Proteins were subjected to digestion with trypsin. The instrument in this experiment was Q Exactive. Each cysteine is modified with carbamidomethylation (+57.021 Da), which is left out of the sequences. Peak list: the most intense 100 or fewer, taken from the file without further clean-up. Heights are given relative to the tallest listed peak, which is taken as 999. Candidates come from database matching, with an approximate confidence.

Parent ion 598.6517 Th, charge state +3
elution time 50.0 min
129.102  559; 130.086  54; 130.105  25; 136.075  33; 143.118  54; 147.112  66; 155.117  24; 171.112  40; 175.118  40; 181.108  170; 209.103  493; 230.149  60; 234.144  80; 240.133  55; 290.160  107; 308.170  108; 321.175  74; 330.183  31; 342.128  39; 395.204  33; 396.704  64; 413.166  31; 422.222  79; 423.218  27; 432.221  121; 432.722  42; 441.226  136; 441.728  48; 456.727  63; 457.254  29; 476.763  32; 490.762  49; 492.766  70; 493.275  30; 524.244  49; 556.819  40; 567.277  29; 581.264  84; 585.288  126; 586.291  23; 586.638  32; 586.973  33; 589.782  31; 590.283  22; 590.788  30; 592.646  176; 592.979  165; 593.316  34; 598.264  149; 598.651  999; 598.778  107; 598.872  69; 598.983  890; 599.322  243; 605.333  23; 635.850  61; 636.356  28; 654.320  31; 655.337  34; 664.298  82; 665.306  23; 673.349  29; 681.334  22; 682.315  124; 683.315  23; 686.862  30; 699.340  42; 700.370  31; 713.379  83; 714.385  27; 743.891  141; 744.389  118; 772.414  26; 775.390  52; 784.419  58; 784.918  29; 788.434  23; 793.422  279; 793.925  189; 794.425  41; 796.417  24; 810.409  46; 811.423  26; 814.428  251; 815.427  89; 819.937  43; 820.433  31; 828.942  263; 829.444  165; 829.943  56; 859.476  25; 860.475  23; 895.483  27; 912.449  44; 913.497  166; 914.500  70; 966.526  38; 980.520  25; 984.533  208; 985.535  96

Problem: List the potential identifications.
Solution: HAVSEGTKAVTKYTSSK, probability 0.99

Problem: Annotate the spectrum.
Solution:
129.10 y1-H2O
130.09 y1-NH3
130.11 y1-H2O M+1
136.08 imm. Y
143.12 int AV-CO
147.11 y1
171.11 int AV
181.11 a2
209.10 b2
230.15 int TK
234.14 y2
290.16 b3-H2O
308.17 b3
321.18 y3
395.20 b4
396.70 b8-H2O^2+
422.22 y4
432.22 b9-H2O^2+
432.72 b9-H2O^2+ M+1
441.23 b9^2+
441.73 b9^2+ M+1
457.25 y8^2+
490.76 b10^2+
492.77 y9^2+
524.24 b5
556.82 y10^2+
567.28 y5-H2O
581.26 b6
585.29 y5
586.29 y5 M+1
592.65 prec-H2O^3+
592.98 prec-H2O^3+ M+1
593.32 prec-H2O^3+ M+2
598.65 prec^3+
598.98 prec^3+ M+1
599.32 prec^3+ M+2
605.33 b12^2+
635.85 y12^2+
636.36 y12^2+ M+1
654.32 a7
664.30 b7-H2O
665.31 b7-H2O M+1
682.32 b7
683.32 b7 M+1
686.86 b13^2+
700.37 y13^2+
713.38 y6
714.39 y6 M+1
743.89 y14^2+
744.39 y14^2+ M+1
784.42 y15-H2O^2+
784.92 y15-H2O^2+ M+1
793.42 y15^2+
793.93 y15^2+ M+1
794.43 y15^2+ M+2
796.42 y7-H2O
810.41 b8
814.43 y7
815.43 y7 M+1
819.94 y16-H2O^2+
820.43 y16-H2O^2+ M+1
828.94 y16^2+
829.44 y16^2+ M+1
829.94 y16^2+ M+2
895.48 y8-H2O
913.50 y8
914.50 y8 M+1
966.53 y9-H2O
980.52 b10
984.53 y9
985.54 y9 M+1